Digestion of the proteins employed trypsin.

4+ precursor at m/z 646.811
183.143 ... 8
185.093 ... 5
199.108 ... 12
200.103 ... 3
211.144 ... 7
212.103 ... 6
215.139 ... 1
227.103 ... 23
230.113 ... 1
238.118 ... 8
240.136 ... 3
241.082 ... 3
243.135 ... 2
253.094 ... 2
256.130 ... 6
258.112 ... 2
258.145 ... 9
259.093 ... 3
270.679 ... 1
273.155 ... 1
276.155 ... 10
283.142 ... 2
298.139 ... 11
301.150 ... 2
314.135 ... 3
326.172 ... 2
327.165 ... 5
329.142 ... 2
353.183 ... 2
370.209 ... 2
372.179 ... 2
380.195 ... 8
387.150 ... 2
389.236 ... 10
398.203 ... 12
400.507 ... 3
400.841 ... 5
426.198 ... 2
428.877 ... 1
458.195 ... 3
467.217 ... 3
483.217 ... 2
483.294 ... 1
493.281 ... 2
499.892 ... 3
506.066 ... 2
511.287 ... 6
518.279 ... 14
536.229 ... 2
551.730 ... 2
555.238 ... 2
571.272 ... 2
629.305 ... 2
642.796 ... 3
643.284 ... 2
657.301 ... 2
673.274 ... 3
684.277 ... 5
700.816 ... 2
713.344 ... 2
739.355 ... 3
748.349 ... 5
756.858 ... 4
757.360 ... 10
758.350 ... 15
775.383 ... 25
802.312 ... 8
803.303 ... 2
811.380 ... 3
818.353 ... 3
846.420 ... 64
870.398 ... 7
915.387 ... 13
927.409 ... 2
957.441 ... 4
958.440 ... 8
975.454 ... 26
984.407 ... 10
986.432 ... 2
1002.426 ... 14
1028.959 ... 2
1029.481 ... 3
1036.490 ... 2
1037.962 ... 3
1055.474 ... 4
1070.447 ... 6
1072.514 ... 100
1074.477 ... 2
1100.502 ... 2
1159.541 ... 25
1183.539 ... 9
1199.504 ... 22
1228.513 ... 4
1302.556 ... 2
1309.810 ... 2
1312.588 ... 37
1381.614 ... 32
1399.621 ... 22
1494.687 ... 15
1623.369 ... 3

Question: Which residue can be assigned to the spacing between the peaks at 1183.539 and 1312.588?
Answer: Here the gap is 129.049, a match for glutamate (E) with its residue mass of 129.043.

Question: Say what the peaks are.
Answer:
ion	m/z
internal SP	185.093
internal PE-CO	199.108
internal AQ	200.103
b2	211.144
internal GTA-H2O	212.103
internal EL-CO	215.139
internal PE	227.103
internal GTA	230.113
internal PGT-H2O	238.118
internal AAP	240.136
internal EE-H2O	241.082
internal EL	243.135
internal HD	253.094
internal PGT	256.130
y2-H2O	258.145
internal EE	259.093
y2	276.155
internal PEA	298.139
internal GTAA	301.150
internal SPE	314.135
internal PGTA	327.165
internal EAQ	329.142
internal EEI	372.179
internal HEL	380.195
internal QEE	387.150
y3	389.236
internal PGTAA	398.203
internal PEAQ	426.198
a6	483.294
b6-H2O	493.281
b6	511.287
y4	518.279
internal PEAQE	555.238
y10-H2O++	571.272
y5-H2O	629.305
b14++	713.344
b15++	756.858
y6-H2O	757.360
y6-NH3	758.350
y6	775.383
y7	846.420
y8-H2O	957.441
y8-NH3	958.440
y8	975.454
y18-NH3++	1028.959
y9-NH3	1055.474
y9	1072.514
y10	1159.541
b12	1183.539
b13	1312.588
b15-H2O	1494.687

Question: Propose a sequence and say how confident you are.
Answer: LPGTAAPAHDDHELSPEAQEEIEK
Certainty: confident, 99%